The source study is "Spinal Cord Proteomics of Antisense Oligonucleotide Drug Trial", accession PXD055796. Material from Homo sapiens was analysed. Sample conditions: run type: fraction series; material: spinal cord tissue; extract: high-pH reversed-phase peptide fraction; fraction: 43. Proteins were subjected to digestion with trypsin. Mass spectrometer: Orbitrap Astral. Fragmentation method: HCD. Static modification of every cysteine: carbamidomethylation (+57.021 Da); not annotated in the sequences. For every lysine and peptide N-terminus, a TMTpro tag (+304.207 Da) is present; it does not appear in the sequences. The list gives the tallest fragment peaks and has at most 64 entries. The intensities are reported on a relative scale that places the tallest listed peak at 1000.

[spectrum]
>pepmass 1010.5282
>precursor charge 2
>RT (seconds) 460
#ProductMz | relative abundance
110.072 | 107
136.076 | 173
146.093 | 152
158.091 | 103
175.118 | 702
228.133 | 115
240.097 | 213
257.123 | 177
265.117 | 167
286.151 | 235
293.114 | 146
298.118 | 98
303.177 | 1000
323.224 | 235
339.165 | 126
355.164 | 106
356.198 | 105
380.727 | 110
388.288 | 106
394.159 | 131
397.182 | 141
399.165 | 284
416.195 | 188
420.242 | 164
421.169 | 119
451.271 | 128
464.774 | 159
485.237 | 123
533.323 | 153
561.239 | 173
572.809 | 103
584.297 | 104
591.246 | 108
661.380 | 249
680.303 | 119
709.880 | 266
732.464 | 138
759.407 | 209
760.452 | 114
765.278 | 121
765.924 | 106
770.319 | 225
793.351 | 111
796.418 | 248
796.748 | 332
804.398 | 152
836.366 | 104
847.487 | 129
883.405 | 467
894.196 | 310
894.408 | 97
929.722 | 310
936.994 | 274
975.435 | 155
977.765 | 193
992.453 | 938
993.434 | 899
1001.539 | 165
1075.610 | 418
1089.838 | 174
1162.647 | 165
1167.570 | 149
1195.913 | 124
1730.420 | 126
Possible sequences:
- DLQVSVESQQVQQVE: 0.80
- anything else: 0.20
Fragment ions:
mz,ion
420.242,b1
485.237,y4-H2O
533.323,b2
584.297,y5-H2O
661.380,b3
732.464,a4
760.452,b4
847.487,b5
1001.539,parent-H2O++
1075.610,b7
1162.647,b8